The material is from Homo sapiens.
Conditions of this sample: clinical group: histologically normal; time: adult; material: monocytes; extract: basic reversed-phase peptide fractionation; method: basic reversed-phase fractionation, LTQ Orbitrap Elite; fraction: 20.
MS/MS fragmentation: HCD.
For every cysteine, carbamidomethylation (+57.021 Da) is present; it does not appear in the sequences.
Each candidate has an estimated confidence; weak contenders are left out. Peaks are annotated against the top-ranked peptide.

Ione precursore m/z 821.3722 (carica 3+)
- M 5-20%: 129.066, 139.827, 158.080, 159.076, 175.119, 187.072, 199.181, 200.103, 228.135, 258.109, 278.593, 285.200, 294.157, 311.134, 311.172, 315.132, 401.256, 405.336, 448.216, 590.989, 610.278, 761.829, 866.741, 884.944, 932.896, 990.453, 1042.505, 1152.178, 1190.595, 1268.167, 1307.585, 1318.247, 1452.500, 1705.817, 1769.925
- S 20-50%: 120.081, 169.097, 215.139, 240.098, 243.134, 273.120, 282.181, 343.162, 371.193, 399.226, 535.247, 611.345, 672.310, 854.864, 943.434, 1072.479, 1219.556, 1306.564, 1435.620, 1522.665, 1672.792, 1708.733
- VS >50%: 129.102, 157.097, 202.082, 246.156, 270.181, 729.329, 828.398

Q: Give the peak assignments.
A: 175.119 = y1+ | 246.156 = y2+ | 448.216 = y4+ | 535.247 = y5+ | 672.310 = y6+ | 729.329 = y7+ | 828.398 = y8+ | 943.434 = y9+ | 1072.479 = y10+ | 1219.556 = y11+ | 610.278 = y11++ | 1306.564 = y12+ | 1435.620 = y13+ | 1522.665 = y14+ | 761.829 = y14++ | 1708.733 = y16+ | 854.864 = y16++ | 932.896 = y18++ | 157.097 = b1+ | 270.181 = b2+ | 399.226 = b3+ | 129.102 = a1+ | 129.066 = int(AG) | 159.076 = int(AS) | 187.072 = int(DA) | 200.103 = int(QA) | 215.139 = int(LE-CO) | 228.135 = int(AGV) | 240.098 = int(EQ-H2O) | 243.134 = int(LE) | 258.109 = int(EQ) | 294.157 = int(VGH) | 343.162 = int(AGVD) | 371.193 = int(LEQ) | 120.081 = imm F

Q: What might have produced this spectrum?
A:
  (carb)-LLEQAGVDASESFEDVGHSSDAR (prob. 99%)

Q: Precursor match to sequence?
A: The theoretical m/z is 821.3737, which gives an error of -1.9 ppm.

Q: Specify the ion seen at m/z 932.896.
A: m/z 932.896 corresponds to y18++, i.e. the last 18 residues (GVDASESFEDVGHSSDAR), charge 2+.

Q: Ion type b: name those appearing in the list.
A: b1, b2 and b3.

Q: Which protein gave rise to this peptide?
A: Cytochrome b5 type B (CYB5B, O43169), residues 66 to 88.